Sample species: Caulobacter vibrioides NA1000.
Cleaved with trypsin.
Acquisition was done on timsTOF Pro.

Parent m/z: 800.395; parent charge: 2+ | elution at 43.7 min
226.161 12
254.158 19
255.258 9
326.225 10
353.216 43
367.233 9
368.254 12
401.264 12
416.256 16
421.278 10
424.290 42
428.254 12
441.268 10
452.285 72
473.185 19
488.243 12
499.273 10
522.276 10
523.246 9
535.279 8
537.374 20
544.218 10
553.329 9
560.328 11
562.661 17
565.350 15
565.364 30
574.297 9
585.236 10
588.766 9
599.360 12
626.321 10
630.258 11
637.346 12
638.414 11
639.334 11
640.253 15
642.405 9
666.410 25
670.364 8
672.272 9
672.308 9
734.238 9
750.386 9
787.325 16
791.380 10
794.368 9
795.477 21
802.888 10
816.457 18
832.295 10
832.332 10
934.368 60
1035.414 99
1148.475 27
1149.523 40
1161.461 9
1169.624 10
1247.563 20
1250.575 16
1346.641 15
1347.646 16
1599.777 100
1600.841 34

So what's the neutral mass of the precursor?
Neutral mass: 1598.775 Da; formula: (m/z − 1.00728) × 2.

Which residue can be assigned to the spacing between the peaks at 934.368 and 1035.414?
The separation is 101.046, consistent with threonine (T) at residue mass 101.048.

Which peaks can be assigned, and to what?
473.185  y4
544.218  y5 +A
672.272  y6 +Q
934.368  y8 +FD
1035.414  y9 +T
1247.563  y11 +VI
1346.641  y12 +V
353.216  b4
452.285  b5 +V
565.364  b6 +I
666.410  b7 +T
795.477  b8-H2O
424.290  a5
537.374  a6
791.380  precursor-H2O++
1599.777  precursor
1347.646  y12 iso1

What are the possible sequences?
GPVVVITFDQAHMGE, 99%

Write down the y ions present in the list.
y4, y5, y6, y8, y9, y11 and y12.

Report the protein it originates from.
Histidine--tRNA ligase (hisS, Q9A2P3), residues 383 to 397.